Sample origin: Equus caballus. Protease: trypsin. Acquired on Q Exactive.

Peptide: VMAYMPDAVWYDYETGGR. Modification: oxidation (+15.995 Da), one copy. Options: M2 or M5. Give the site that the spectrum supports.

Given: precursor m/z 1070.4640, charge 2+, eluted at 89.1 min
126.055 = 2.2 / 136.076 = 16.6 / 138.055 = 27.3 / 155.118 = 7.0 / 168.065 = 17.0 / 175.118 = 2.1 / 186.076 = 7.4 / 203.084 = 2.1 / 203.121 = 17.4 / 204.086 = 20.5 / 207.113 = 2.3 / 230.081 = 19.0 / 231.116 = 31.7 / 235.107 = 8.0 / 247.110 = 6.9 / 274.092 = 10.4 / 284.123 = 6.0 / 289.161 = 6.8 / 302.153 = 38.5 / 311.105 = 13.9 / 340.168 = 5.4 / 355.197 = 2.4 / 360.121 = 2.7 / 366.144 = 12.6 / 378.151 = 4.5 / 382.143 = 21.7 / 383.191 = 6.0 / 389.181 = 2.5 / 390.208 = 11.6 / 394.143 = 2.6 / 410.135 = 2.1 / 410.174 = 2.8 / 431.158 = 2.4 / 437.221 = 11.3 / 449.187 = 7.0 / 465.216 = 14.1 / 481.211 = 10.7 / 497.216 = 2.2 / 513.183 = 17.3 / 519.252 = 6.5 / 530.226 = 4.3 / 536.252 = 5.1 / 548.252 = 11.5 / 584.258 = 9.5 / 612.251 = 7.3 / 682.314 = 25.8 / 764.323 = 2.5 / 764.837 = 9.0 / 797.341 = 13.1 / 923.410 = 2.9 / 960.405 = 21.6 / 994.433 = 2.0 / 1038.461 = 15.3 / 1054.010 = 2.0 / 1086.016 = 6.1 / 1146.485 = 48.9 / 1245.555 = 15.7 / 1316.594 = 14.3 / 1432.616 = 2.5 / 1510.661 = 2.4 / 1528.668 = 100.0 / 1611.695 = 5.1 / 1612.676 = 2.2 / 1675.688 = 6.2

The site is M5, and the peptide is written VMAYM(+15.99)PDAVWYDYETGGR. Take b2 at 231.116, b3 at 302.153 and b4 at 465.216: this evidence fits M5 and not M2.

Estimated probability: 99%
Fragment ions: 175.12 y1, 289.16 y3, 390.21 y4, 519.25 y5, 682.31 y6, 797.34 y7, 960.41 y8, 1146.49 y9, 1245.56 y10, 1316.59 y11, 1528.67 y13, 764.84 y13(2+), 1675.69 y14, 231.12 b2, 302.15 b3, 465.22 b4, 612.25 b5, 994.43 b9, 1510.66 y13-H2O, 1611.70 y14-CH4SO, 548.25 b5-CH4SO, 203.12 a2, 437.22 a4, 584.26 a5, 1038.46 parent-CH4SO(2+), 203.08 internal MA, 207.11 internal AY-CO, 235.11 internal AY, 284.12 internal PDA, 311.11 internal YM(+15.99), 360.12 internal M(+15.99)PD, 382.14 internal AYM(+15.99), 383.19 internal PDAV, 431.16 internal M(+15.99)PDA, 513.18 internal MAYM(+15.99), 136.08 imm Y